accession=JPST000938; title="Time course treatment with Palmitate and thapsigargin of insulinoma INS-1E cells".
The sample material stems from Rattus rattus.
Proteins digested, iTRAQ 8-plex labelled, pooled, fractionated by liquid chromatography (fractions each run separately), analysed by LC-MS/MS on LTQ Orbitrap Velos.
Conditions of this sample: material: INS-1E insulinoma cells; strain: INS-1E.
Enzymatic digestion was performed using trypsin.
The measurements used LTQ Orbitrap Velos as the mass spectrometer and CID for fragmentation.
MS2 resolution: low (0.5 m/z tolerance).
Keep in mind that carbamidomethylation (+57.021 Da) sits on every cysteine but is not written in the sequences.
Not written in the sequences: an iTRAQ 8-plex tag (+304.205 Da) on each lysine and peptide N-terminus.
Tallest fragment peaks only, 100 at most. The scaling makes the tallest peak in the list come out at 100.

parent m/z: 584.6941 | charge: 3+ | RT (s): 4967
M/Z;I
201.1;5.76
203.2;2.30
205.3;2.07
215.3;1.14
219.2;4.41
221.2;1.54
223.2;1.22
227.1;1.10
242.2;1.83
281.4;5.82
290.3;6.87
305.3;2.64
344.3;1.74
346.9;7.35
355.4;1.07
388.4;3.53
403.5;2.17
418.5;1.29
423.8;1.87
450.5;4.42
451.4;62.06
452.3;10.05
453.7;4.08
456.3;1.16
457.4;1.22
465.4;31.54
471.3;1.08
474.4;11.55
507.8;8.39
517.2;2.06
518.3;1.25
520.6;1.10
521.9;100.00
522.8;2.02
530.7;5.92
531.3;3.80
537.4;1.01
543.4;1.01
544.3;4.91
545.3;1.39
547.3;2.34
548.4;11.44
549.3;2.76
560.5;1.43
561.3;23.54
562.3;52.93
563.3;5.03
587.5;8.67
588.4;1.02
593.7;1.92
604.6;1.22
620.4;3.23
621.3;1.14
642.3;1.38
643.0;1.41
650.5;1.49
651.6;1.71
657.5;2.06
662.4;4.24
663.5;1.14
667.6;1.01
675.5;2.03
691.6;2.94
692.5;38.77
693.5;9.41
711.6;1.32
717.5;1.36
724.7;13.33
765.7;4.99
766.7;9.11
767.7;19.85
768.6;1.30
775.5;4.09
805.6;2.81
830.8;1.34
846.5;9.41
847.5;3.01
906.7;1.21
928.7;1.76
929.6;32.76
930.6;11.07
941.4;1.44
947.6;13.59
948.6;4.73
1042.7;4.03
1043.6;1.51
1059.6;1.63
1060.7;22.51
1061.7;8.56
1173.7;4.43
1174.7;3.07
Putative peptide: LEDLATLIQK - firm, 99%
PTMs: only the fixed ones; Formula: C65[13C]14H138N18[15N]2O23; Calculated monoisotopic mass: 1751.0654 Da; Explained intensity: 74%; Bond coverage: 8 of 9; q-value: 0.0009; Protein: Unconventional myosin-Ib (Myo1b, Q05096); Precursor neutral mass: 1751.060 Da; Order not fixed by the main ion series: L1-E2
Matched peaks: 290.3 [y2++], 346.9 [y3++], 403.5 [y4++], 451.4 [y1], 452.3 [y1 13C], 465.4 [b6-H2O++], 474.4 [b6++], 521.9 [b7-H2O++], 547.3 [b2], 561.3 [y2-H2O], 562.3 [y2-NH3], 563.3 [y2-NH3 13C], 587.5 [b8++], 662.4 [b3], 663.5 [b3 13C], 675.5 [y3-NH3], 692.5 [y3], 693.5 [y3 13C], 775.5 [b4], 805.6 [y4], 846.5 [b5], 847.5 [b5 13C], 929.6 [b6-H2O], 930.6 [b6-H2O 13C], 947.6 [b6], 948.6 [b6 13C], 1042.7 [b7-H2O], 1043.6 [b7-H2O 13C], 1060.7 [b7], 1061.7 [b7 13C], 1173.7 [b8], 1174.7 [b8 13C]